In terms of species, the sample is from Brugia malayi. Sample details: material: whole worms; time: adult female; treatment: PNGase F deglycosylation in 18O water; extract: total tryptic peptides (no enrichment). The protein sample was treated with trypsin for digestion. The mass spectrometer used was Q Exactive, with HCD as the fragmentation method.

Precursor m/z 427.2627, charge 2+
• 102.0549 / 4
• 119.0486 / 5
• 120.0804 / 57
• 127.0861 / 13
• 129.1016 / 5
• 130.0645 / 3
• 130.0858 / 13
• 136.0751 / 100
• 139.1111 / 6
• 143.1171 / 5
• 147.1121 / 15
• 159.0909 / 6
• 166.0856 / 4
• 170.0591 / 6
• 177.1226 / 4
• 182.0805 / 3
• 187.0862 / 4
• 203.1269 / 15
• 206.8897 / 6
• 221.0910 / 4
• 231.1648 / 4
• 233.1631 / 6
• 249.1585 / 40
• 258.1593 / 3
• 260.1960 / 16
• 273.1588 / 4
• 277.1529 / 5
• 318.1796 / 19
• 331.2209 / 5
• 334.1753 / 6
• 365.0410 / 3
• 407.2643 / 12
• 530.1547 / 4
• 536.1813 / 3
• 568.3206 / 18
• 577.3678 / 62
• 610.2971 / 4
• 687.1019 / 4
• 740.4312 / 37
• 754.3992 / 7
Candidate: LYGLFLK
Probability: 99%
Mods: none
Calculated mass: 852.5109 Da
Precursor error: -0.1 ppm
Matched intensity: 72%
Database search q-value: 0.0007
Order taken from the database: none
Identified fragments: 120.08: immonium F, 129.10: y1-18, 130.09: y1-17, 136.08: immonium Y, 147.11: y1, 221.09: int. YG, 249.16: a2, 260.20: y2, 277.15: b2, 318.18: int. GLF, 334.18: b3, 407.26: y3, 577.37: y5, 740.43: y6